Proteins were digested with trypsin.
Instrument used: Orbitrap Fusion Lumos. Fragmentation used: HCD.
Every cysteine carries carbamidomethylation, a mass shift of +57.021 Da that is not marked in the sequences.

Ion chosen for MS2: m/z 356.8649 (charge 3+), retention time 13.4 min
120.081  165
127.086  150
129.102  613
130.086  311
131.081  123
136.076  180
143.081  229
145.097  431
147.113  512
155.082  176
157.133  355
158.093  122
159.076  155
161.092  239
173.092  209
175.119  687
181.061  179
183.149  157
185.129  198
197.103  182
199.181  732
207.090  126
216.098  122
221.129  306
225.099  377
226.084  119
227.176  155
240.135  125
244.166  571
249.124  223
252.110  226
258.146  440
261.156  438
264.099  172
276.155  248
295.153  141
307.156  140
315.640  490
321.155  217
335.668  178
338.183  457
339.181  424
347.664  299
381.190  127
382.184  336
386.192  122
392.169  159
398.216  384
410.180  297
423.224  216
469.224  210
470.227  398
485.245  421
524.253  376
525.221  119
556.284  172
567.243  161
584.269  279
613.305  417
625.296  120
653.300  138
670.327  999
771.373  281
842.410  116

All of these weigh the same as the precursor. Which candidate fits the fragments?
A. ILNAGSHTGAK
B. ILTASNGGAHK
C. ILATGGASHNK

ILATGGASHNK, listed as C. Matches (b and y ions) = 3 for A, 5 for B and 14 for C.

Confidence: 99%
Annotation: 147.113 (y1) | 261.156 (y2) | 131.081 (y2++) | 398.216 (y3) | 485.245 (y4) | 556.284 (y5) | 613.305 (y6) | 307.156 (y6++) | 670.327 (y7) | 335.668 (y7++) | 771.373 (y8) | 386.192 (y8++) | 842.410 (y9) | 227.176 (b2) | 129.102 (y1-H2O) | 130.086 (y1-NH3) | 381.190 (y3-NH3) | 653.300 (y7-NH3) | 199.181 (a2) | 216.098 (int(TGG)) | 410.180 (int(ASHN))